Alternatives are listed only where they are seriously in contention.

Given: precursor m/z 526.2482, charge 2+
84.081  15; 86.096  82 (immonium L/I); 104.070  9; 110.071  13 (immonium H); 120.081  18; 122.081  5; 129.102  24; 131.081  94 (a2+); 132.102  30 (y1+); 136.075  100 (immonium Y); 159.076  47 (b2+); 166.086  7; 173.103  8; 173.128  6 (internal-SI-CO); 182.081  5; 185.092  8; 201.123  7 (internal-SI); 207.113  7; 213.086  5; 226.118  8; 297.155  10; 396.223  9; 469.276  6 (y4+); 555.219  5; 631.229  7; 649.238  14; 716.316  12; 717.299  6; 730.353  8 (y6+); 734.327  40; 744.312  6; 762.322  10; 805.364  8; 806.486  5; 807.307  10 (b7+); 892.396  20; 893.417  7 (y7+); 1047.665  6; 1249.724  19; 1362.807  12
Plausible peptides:
  SAYNM[+15.9949]HSIL	99%
Molecular formula: C45H70N12O15S
Precursor mass error: +1.3 ppm
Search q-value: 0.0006
From protein: Serine/threonine-protein phosphatase 2A 56 kDa regulatory subunit alpha isoform (PPP2R5A, Q15172)
Protein's organism: Homo sapiens
Neutral mass: 1050.482 Da
Order taken from the database: S1-A2, N4-M5, H6-S7

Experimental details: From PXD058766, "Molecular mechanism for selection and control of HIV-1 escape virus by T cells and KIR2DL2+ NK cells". Species in the dataset: Homo sapiens and Human immunodeficiency virus 1. Experimental condition: strain: CD4.221-C*12:02; material: B lymphoblastoid cells; treatment: HIV-1 NL4-3 infection; genotype: virus wild type; time: 3 days post infection; extract: HLA class I peptides (W6/32 immunoprecipitation); fraction: odd fraction pool. A protease was not used on the sample before the peptides were measured. Instrument | Q Exactive HF.